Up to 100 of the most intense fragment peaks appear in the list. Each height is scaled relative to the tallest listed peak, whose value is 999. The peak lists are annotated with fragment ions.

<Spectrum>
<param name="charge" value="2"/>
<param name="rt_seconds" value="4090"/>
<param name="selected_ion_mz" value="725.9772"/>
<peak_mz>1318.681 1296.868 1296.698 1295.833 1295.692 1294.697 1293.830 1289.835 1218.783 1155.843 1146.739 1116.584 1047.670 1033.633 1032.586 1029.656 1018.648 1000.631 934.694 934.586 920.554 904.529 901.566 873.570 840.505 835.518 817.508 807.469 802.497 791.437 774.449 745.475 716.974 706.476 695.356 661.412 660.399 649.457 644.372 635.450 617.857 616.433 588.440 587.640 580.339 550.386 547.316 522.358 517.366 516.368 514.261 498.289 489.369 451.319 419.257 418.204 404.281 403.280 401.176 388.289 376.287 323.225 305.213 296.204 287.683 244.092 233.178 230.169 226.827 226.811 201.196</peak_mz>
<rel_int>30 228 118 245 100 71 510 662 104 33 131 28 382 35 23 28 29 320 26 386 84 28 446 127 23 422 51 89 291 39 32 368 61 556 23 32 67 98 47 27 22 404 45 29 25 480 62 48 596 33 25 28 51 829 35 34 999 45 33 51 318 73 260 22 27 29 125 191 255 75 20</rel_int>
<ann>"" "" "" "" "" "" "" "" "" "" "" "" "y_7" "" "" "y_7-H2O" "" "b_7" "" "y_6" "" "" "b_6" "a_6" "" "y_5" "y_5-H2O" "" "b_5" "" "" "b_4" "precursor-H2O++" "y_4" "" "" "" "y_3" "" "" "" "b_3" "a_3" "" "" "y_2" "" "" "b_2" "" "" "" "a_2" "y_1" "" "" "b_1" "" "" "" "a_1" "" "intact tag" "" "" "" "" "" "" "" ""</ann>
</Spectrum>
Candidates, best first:
1) [+304.2071]-VIVEGVVK[+304.2071] (prob. 99%)
Precursor mass error: -1.2 ppm
Bond coverage: 7 of 7
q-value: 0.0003
Precursor neutral mass: 1449.940 Da
Residues the ladder does not order: none
Likely co-fragmented peptide: [+304.2071]-NQIFLINER (2+), giving 418.20 y_3; 547.32 b_2; 644.37 y_5; 660.40 b_3; 791.44 y_6; 807.47 b_4; 920.55 b_5; 1032.59 y_8; 1033.63 b_6

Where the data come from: Digest: trypsin. The mass spectrometer used for acquisition was Orbitrap Fusion Lumos.